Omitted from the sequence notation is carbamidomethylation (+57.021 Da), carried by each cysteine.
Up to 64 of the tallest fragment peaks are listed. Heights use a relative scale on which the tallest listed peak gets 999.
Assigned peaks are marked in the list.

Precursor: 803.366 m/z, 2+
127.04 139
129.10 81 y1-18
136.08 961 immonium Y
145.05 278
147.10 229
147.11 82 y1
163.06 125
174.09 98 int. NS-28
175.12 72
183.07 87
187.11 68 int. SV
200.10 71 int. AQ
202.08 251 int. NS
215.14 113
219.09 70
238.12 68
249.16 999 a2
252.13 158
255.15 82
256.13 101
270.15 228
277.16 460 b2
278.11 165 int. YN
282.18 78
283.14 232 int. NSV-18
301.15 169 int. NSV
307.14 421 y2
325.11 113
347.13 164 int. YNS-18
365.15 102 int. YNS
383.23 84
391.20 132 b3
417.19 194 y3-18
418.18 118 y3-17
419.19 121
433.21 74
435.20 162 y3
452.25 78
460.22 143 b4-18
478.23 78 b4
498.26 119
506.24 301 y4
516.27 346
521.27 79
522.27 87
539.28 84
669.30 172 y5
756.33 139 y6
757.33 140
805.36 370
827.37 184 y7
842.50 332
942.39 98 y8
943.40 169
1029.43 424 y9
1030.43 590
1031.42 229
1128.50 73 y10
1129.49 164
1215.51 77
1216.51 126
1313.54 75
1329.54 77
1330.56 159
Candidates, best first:
* LYNSVSDASYAQCK - 99%
Calculated monoisotopic mass: 1604.7141 Da
Protein: Dynein-1-beta heavy chain, flagellar inner arm I1 complex (DHC10, Q9MBF8)
Organism: Chlamydomonas reinhardtii
Neutral mass: 1604.717 Da

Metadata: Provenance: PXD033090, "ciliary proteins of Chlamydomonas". The sample was prepared from Chlamydomonas reinhardtii. Experimental condition: strain: 21gr (CC-1690, mt+); genotype: wild type; material: cilia. Proteolytic enzyme: trypsin. The instrument was Q Exactive HF, and the fragmentation method was HCD.